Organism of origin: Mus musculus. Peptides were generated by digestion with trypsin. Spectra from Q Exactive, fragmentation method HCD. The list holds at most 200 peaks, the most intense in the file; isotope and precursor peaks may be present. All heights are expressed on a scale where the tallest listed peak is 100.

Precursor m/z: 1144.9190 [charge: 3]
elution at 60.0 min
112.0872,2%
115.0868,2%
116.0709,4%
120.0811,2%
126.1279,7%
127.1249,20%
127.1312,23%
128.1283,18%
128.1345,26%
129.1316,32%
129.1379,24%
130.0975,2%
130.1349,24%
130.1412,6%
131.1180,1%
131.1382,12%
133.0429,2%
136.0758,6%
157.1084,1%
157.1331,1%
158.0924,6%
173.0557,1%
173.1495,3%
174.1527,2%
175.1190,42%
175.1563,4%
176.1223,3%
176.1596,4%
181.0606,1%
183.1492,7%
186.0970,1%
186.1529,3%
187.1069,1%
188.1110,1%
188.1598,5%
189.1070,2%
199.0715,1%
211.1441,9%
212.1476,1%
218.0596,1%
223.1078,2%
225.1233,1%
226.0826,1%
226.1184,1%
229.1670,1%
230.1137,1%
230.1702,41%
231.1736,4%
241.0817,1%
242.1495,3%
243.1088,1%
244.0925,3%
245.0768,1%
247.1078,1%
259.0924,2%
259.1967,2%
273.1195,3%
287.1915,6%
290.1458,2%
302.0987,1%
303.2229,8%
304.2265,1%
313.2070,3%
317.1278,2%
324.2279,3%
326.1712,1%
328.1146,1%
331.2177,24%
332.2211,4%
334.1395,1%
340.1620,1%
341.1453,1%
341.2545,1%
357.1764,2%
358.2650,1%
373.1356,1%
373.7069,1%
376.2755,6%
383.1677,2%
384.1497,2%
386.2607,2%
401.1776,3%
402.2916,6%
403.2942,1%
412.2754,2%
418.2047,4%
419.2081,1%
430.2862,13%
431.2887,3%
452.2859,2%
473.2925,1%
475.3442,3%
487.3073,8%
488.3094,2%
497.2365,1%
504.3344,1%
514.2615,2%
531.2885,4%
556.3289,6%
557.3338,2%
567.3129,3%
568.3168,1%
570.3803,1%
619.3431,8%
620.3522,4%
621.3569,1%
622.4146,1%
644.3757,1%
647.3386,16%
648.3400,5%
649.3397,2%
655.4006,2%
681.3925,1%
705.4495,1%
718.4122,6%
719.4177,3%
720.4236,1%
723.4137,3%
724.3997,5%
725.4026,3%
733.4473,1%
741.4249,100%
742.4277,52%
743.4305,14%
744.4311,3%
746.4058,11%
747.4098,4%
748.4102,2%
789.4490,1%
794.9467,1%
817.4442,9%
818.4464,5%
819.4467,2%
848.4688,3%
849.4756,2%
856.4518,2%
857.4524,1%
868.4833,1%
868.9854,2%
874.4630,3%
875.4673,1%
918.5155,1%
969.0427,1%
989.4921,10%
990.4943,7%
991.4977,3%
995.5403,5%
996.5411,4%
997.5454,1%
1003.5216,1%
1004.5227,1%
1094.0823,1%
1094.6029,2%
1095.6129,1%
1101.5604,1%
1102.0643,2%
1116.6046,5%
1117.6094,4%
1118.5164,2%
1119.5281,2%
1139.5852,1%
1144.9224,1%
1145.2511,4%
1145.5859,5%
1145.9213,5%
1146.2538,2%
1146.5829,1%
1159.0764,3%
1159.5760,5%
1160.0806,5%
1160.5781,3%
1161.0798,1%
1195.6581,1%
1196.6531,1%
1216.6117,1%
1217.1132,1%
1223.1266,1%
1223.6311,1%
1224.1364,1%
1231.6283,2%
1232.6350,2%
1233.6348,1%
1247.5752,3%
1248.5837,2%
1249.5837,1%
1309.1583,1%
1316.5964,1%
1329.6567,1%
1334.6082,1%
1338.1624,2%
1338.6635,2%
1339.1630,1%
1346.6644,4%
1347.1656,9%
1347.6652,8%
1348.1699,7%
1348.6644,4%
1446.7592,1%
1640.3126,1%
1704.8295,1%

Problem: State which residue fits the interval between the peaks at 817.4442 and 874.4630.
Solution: The peaks are 57.0188 apart, matching glycine (G) with residue mass 57.0215.

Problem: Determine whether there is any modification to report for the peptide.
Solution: Yes - a TMT 6/10/11-plex tag on the N-terminus, carbamidomethylation on C4 and a TMT 6/10/11-plex tag on K16.

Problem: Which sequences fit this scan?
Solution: (+229.16)-TVGC(+57.02)VAGDEESYTVFK(+229.16)DLFDPIIQDR (0.99)

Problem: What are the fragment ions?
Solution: y1 175.1190, y2 290.1458, y3 418.2047, y4 531.2885, y5 644.3757, y6 741.4249, y7 856.4518, y8 1003.5216, y9 1116.6046, y10 1231.6283, y11²⁺ 794.9467, y12²⁺ 868.4833, b1 331.2177, b2 430.2862, b3 487.3073, b4 647.3386, b5 746.4058, b6 817.4442, b7 874.4630, b8 989.4921, b10 1247.5752, b11 1334.6082, b16²⁺ 1101.5604, b17²⁺ 1159.0764, b20²⁺ 1346.6644, y1-H2O 157.1084, y1-NH3 158.0924, y2-NH3 273.1195, y3-NH3 401.1776, y4-NH3 514.2615, y6-H2O 723.4137, y6-NH3 724.3997, b2-H2O 412.2754, b11-H2O 1316.5964, b20-NH3²⁺ 1338.1624, a1 303.2229, a2 402.2916, a4 619.3431, a5 718.4122, a6 789.4490, prec³⁺ 1144.9224, int. GD 173.0557, int. PI-CO 183.1492, int. PI 211.1441, int. GC(+57.02) 218.0596, int. EE-H2O 241.0817, int. IQ 242.1495, int. QD 244.0925, int. DE 245.0768, int. EE 259.0924, int. GDE 302.0987, int. VGC(+57.02) 317.1278, int. PII 324.2279, int. DPI 326.1712, int. IQD 357.1764, int. AGDE 373.1356, int. PIIQ 452.2859, int. K(+229.16)D 473.2925, int. PIIQD 567.3129, int. TVFK(+229.16) 705.4495, int. FK(+229.16)DL 733.4473, imm. R-NH3 112.0872, imm. F 120.0811, imm. C(cam) 133.0429, imm. Y 136.0758, whole tag 230.1702, reporter 126.1279, reporter 127.1249, reporter 127.1312, reporter 128.1283, reporter 128.1345, reporter 129.1316, reporter 129.1379, reporter 130.1349, reporter 130.1412, reporter 131.1382, y1 13C 176.1223, int. PI 13C 212.1476, whole tag 13C 231.1736, a1 13C 304.2265, b1 13C 332.2211, a2 13C 403.2942, y3 13C 419.2081, b2 13C 431.2887, b3 13C 488.3094, int. PIIQD 13C 568.3168, a4 13C 620.3522, a4 13C2 621.3569, b4 13C 648.3400, b4 13C2 649.3397, a5 13C 719.4177, a5 13C2 720.4236, y6-NH3 13C 725.4026, y6 13C 742.4277, y6 13C2 743.4305, y6 13C3 744.4311, b5 13C 747.4098, b5 13C2 748.4102, b6 13C 818.4464, b6 13C2 819.4467, y7 13C 857.4524, y12²⁺ 13C 868.9854, b7 13C 875.4673, b8 13C 990.4943, b8 13C2 991.4977, y8 13C 1004.5227, b16²⁺ 13C 1102.0643, y9 13C 1117.6094, prec³⁺ 13C 1145.2511, prec³⁺ 13C2 1145.5859, prec³⁺ 13C3 1145.9213, b17²⁺ 13C 1159.5760, b17²⁺ 13C2 1160.0806, b17²⁺ 13C3 1160.5781, y10 13C 1232.6350, y10 13C2 1233.6348, b10 13C 1248.5837, b10 13C2 1249.5837, b20-NH3²⁺ 13C 1338.6635, b20-NH3²⁺ 13C2 1339.1630, b20²⁺ 13C 1347.1656, b20²⁺ 13C2 1347.6652, b20²⁺ 13C3 1348.1699

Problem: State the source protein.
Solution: Creatine kinase M-type (Ckm, P07310), residues 71 to 96.

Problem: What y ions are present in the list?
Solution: y1, y2, y3, y4, y5, y6, y7, y8, y9, y10, y11 and y12.

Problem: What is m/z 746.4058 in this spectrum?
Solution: m/z 746.4058: b5, the first 5 residues (TVGCV), charge 1+.

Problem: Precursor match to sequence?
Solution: The m/z should be 1144.9181 in theory, so the error is +0.8 ppm.